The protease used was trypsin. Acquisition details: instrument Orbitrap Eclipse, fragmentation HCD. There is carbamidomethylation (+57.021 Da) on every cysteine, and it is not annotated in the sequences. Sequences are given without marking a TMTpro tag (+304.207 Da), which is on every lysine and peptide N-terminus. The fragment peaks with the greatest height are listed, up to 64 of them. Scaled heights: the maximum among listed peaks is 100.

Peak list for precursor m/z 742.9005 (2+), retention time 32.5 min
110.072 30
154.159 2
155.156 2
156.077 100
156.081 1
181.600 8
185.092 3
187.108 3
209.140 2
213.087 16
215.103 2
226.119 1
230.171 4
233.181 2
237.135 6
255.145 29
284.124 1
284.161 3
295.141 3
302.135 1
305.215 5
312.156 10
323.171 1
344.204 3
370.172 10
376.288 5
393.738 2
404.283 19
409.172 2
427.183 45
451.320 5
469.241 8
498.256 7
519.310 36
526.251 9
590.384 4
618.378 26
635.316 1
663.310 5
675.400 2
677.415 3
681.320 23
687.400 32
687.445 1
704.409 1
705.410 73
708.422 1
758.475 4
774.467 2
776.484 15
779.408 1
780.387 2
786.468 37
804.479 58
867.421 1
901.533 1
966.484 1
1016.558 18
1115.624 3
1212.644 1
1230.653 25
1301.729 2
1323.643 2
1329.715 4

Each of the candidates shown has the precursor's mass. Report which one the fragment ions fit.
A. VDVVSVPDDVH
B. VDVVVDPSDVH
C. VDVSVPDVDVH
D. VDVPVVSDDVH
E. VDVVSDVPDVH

Candidate C. b and y ions matched: 13 for A, 11 for B, 18 for C, 11 for D and 13 for E.

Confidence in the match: confident, 99%
Fragment assignments: 156.08 -> y1, 255.15 -> y2, 370.17 -> y3, 469.24 -> y4, 681.32 -> y6, 780.39 -> y7, 867.42 -> y8, 966.48 -> y9, 404.28 -> b1, 519.31 -> b2, 618.38 -> b3, 705.41 -> b4, 804.48 -> b5, 901.53 -> b6, 1016.56 -> b7, 1115.62 -> b8, 1230.65 -> b9, 1329.72 -> b10, 237.14 -> y2-H2O, 663.31 -> y6-H2O, 687.40 -> b4-H2O, 786.47 -> b5-H2O, 1212.64 -> b9-H2O, 376.29 -> a1, 590.38 -> a3, 677.42 -> a4, 776.48 -> a5, 1301.73 -> a10, 185.09 -> int. PD-CO, 187.11 -> int. VS, 213.09 -> int. PD, 215.10 -> int. DV, 284.12 -> int. DVS-H2O, 284.16 -> int. SVP, 302.14 -> int. DVS, 312.16 -> int. VPD, 427.18 -> int. PDVD, 526.25 -> int. PDVDV, 110.07 -> immonium H, 305.22 -> cleaved tag